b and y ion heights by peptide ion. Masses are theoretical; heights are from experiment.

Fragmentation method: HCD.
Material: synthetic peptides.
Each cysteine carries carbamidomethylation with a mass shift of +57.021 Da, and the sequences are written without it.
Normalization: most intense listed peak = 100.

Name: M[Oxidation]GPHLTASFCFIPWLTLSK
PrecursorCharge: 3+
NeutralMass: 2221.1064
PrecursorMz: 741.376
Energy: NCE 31
masses: [844.493, 422.750, 811.377, 1118.476, 448.277, 1265.544, 561.361, 559.742, 957.577, 724.345, 747.440, 1104.645, 234.145, 347.229, 552.260, 1378.628, 147.113, 479.726, 653.308, 406.192, 479.292, 633.276, 1264.676, 439.176]
heights: [100, 32, 13, 13, 12, 12, 11, 10, 9, 8, 8, 8, 7, 4, 4, 4, 3, 3, 3, 2, 2, 2, 2, 1]
ion: ["y7", "y7^2", "b8", "b10", "y4", "b11", "y5", "b10^2", "y8", "b7", "y6", "y9", "y2", "y3", "b5", "b12", "y1", "b9^2", "b6", "b8^2", "y8^2", "b11^2", "y10", "b4"]

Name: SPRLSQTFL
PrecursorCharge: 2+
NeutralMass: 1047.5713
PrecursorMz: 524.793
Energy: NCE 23
masses: [770.416, 279.170, 917.484, 459.246, 669.368, 385.711, 132.102, 380.218, 541.309, 454.277, 341.193, 335.188, 481.277, 508.277]
heights: [100, 45, 42, 38, 27, 26, 20, 7, 6, 5, 3, 2, 2, 2]
ion: ["b7", "y2", "b8", "b8^2", "b6", "b7^2", "y1", "y3", "b5", "b4", "b3", "b6^2", "y8^2", "y4"]

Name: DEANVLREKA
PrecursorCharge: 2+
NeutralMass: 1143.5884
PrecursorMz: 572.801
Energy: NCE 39
masses: [245.077, 616.378, 829.489, 900.526, 715.446, 316.114, 503.294, 430.157, 218.150, 415.248, 450.767, 529.225, 347.193, 358.227, 798.410, 927.453]
heights: [100, 42, 35, 30, 25, 18, 16, 9, 7, 6, 5, 4, 2, 2, 2, 2]
ion: ["b2", "y5", "y7", "y8", "y6", "b3", "y4", "b4", "y2", "y7^2", "y8^2", "b5", "y3", "y6^2", "b7", "b8"]

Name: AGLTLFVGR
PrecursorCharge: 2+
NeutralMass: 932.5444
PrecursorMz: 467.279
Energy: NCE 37
masses: [478.277, 692.409, 591.361, 331.209, 175.119, 232.140, 242.150, 343.198, 862.515, 129.066, 805.493]
heights: [100, 81, 68, 26, 19, 16, 11, 9, 8, 7, 4]
ion: ["y4", "y6", "y5", "y3", "y1", "y2", "b3", "b4", "y8", "b2", "y7"]

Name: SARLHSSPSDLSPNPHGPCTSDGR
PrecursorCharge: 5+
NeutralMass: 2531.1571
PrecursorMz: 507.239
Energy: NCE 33
masses: [519.752, 542.235, 849.352, 232.140, 647.783, 493.709, 432.191, 739.385, 565.320, 576.294, 792.331, 1038.496, 434.199, 535.247, 652.353, 370.196, 462.238, 619.810, 1083.464, 599.257, 283.164, 347.167, 413.542, 691.299, 986.411, 175.119, 326.680, 396.669, 418.722, 425.180, 428.262, 695.278, 158.092, 315.178, 461.202]
heights: [100, 29, 28, 24, 23, 22, 15, 15, 13, 13, 9, 8, 7, 6, 6, 5, 5, 5, 5, 4, 3, 3, 3, 3, 3, 2, 2, 2, 2, 2, 2, 2, 1, 1, 1]
ion: ["b10^2", "y10^2", "y8", "y2", "y12^2", "y9^2", "y12^3", "b7", "b5", "b11^2", "y7", "b10", "y4", "y5", "b6", "b7^2", "b9^2", "b12^2", "y10", "y11^2", "b5^2", "y3", "b12^3", "y13^2", "y9", "y1", "b6^2", "y7^2", "b8^2", "y8^2", "b4", "y6", "b3^2", "b3", "y13^3"]

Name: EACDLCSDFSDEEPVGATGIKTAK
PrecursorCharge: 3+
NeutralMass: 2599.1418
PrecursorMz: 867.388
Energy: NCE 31
masses: [1042.625, 846.504, 521.816, 1006.467, 447.293, 718.446, 926.452, 319.198, 617.398, 945.573, 589.229, 1171.668, 423.756, 361.118, 789.483, 476.145, 1063.010, 1300.711, 1502.770, 147.113, 751.888, 1120.523, 882.936, 1415.738, 218.150, 825.423, 201.087, 473.290, 560.377, 749.259, 951.318, 1200.538, 650.859, 359.727, 395.245, 708.372, 1098.387, 1649.838, 1851.897]
heights: [100, 63, 33, 26, 24, 22, 18, 17, 17, 14, 12, 12, 11, 10, 10, 9, 9, 9, 9, 8, 8, 8, 7, 7, 6, 6, 5, 4, 4, 4, 4, 4, 3, 2, 2, 2, 2, 2, 2]
ion: ["y11", "y9", "y11^2", "y19^2", "y4", "y7", "y18^2", "y3", "y6", "y10", "b5", "y12", "y9^2", "b3", "y8", "b4", "y20^2", "y13", "y15", "y1", "y15^2", "y21^2", "y17^2", "y14", "y2", "y16^2", "b2", "y10^2", "y5", "b6", "b8", "y22^2", "y13^2", "y7^2", "y8^2", "y14^2", "b9", "y16", "y18"]

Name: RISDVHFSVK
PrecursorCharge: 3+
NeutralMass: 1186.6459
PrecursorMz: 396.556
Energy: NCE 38
masses: [472.251, 571.320, 354.693, 147.113, 708.379, 309.174, 333.213, 480.282, 246.181, 357.224, 270.192, 428.227, 471.743, 617.341]
heights: [100, 43, 20, 16, 8, 6, 6, 6, 5, 4, 3, 2, 2, 2]
ion: ["b4", "b5", "b6^2", "y1", "b6", "y5^2", "y3", "y4", "y2", "b3", "b2", "b7^2", "b8^2", "y5"]